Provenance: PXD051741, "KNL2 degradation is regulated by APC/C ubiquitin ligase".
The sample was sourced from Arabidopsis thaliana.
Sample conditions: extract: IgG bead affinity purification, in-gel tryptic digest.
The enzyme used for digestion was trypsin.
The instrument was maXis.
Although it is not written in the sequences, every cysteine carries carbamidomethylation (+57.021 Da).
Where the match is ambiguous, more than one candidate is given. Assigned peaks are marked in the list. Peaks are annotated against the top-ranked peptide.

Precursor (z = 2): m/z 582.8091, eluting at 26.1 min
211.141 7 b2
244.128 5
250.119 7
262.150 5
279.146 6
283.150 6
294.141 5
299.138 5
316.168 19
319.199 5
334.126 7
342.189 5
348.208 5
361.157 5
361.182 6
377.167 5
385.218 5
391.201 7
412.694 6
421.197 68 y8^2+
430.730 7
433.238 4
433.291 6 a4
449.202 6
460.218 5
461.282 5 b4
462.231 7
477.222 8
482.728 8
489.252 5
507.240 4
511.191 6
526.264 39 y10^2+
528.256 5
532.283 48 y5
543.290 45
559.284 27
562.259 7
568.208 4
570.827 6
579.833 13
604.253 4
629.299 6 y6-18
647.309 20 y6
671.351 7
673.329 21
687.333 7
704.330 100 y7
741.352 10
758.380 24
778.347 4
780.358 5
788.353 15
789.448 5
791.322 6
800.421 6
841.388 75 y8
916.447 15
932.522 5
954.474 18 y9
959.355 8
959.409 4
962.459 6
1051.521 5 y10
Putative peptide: LPIHGDGSNVR
P(correct): 99%
Close rivals: none
PTMs: none
Precursor mass error: -0.9 ppm
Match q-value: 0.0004
Measured neutral mass: 1163.604 Da
Specificity: one end was not made by the enzyme
Stretches of unproven order: G7-R11